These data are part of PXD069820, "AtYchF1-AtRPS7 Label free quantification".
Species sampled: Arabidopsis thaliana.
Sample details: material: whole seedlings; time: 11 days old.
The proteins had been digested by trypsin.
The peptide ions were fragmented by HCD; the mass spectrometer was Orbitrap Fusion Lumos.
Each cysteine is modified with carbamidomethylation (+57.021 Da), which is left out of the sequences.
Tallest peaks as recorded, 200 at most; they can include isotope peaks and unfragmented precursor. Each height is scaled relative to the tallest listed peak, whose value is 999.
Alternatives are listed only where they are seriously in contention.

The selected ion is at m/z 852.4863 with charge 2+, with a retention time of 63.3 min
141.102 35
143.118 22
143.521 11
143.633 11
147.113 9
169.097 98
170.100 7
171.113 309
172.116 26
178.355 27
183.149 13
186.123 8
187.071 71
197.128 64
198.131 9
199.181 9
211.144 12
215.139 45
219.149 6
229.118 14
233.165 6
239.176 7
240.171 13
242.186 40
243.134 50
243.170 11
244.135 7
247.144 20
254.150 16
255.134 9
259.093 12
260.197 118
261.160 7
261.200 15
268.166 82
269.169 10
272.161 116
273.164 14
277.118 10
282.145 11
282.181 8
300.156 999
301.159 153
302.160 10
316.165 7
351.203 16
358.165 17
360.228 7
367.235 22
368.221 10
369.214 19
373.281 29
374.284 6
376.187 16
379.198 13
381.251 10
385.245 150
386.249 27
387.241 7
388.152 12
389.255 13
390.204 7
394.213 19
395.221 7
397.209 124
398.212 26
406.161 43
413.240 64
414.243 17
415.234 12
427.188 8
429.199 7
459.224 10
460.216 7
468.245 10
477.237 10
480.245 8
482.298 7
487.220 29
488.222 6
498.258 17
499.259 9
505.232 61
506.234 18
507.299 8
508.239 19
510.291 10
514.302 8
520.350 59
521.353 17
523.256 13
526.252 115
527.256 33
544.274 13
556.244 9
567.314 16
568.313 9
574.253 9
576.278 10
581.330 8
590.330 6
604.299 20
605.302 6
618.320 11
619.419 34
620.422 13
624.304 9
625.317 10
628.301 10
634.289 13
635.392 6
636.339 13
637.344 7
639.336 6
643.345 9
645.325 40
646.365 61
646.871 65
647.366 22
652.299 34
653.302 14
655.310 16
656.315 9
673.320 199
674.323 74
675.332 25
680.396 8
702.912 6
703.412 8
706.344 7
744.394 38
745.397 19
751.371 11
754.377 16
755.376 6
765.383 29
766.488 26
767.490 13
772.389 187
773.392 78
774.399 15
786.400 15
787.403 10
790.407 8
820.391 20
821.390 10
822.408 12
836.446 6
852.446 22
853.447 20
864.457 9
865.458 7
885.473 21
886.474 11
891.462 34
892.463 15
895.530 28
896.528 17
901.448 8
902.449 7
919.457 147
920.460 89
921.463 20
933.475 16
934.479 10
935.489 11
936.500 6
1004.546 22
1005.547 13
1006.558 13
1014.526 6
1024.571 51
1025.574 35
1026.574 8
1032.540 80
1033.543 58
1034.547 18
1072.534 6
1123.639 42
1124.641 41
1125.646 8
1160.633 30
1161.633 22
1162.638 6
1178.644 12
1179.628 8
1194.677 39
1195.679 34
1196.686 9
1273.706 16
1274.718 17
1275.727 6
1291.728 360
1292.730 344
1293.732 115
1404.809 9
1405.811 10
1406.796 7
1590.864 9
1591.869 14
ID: IGEIPAVEEFVFLKL, probability 99%
PTMs: none
Molecular formula: C83H130N16O22
Calculated monoisotopic mass: 1702.9546 Da
Share of listed intensity explained: 70%
Assigned peaks: 300.156 [b3], 1291.728 [y11], 1292.730 [y11 iso1], 171.113 [b2], 673.320 [int(PAVEEF)], 301.159 [b3 iso1], 385.245 [a4], 397.209 [int(GEIP)], 260.197 [y2], 272.161 [a3], 1293.732 [y11 iso2], 526.252 [int(PAVEE)], 169.097 [int(PA)], 268.166 [int(PAV)], 674.323 [int(PAVEEF) iso1], 187.071 [int(GE)], 646.871 [y11(2+) iso1], 413.240 [b4], 505.232 [int(VEEF)], 646.365 [y11(2+)], 520.350 [y4], 1024.571 [y8], 243.134 [int(EI)], 215.139 [int(EI-CO)], 406.161 [int(EEF)], 1123.639 [y9], 1124.641 [y9 iso1], 242.186 [y2-H2O], 1194.677 [y10], 141.102 [int(PA-CO)], 1025.574 [y8 iso1], 1195.679 [y10 iso1], 619.419 [y5], 527.256 [int(PAVEE) iso1], 373.281 [y3], 895.530 [y7], 386.249 [a4 iso1], 398.212 [int(GEIP) iso1], 766.488 [y6], 172.116 [b2 iso1], 675.332 [int(PAVEEF) iso2], 143.118 [a2], 247.144 [int(FV)], 394.213 [int(FVF)], 506.234 [int(VEEF) iso1], 896.528 [y7 iso1], 414.243 [b4 iso1], 521.353 [y4 iso1], 376.187 [int(EFV)], 261.200 [y2 iso1], 229.118 [int(VE)], 273.164 [a3 iso1], 183.149 [int(IP-CO)], 523.256 [int(EFVF)], 620.422 [y5 iso1], 389.255 [int(FLK)], 767.490 [y6 iso1], 211.144 [int(IP)], 388.152 [int(EEF-H2O)], 259.093 [int(EE)], 282.145 [b3-H2O], 243.170 [y2-NH3], 277.118 [int(EF)], 1405.811 [y12 iso1], 269.169 [int(PAV) iso1], 302.160 [b3 iso2], 510.291 [b5], 381.251 [int(IPAV)], 1196.686 [y10 iso2], 1404.809 [y12], 507.299 [int(FVFL)], 680.396 [b7], 703.412 [y12(2+) iso1], 581.330 [b6], 282.181 [int(IPA)], 1026.574 [y8 iso2], 1125.646 [y9 iso2], 360.228 [int(VFL)], 429.199 [int(AVEE)], 170.100 [int(PA) iso1], 261.160 [int(FL)], 244.135 [int(EI) iso1], 482.298 [a5], 702.912 [y12(2+)], 219.149 [int(FV-CO)], 233.165 [int(FL-CO)], 374.284 [y3 iso1]